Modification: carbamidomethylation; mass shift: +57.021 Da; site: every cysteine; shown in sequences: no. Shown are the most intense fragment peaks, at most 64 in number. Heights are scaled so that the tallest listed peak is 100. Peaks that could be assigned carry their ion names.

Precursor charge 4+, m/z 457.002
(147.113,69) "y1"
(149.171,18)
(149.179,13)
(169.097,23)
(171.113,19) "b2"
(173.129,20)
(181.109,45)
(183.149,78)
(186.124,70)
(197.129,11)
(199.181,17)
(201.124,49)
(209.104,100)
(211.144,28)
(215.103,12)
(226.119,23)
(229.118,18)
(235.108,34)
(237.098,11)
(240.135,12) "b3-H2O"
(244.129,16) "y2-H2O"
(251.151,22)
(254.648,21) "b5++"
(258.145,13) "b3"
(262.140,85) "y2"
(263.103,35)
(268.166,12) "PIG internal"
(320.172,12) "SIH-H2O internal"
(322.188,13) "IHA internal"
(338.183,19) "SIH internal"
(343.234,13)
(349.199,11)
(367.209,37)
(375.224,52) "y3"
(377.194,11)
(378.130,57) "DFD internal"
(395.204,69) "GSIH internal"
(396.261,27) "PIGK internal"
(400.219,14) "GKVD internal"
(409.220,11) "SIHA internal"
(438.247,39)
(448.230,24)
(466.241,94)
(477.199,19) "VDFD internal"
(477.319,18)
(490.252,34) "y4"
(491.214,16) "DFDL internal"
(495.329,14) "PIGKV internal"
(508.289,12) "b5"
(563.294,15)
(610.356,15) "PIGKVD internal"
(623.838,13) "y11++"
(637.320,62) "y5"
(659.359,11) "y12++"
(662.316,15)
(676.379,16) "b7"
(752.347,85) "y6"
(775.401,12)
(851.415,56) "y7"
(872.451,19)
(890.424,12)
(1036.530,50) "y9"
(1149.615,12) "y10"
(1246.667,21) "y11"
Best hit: LGSIHAPIGKVDFDLDK 99%
Modifications: none
Elemental formula: C83H133N21O25
Cleavages seen: 13 of 16
Source protein: Large ribosomal subunit protein uL1 (rplA, Q8RHI3)
Organism: Fusobacterium nucleatum
Order not fixed by the main ion series: L1-G2, I4-H5, G9-K10

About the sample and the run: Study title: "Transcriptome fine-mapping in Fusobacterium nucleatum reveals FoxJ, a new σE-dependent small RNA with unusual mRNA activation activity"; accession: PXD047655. In terms of species, the sample is from Fusobacterium nucleatum subsp. nucleatum ATCC 23726. The protease used was trypsin. These are HCD spectra acquired on Orbitrap Fusion.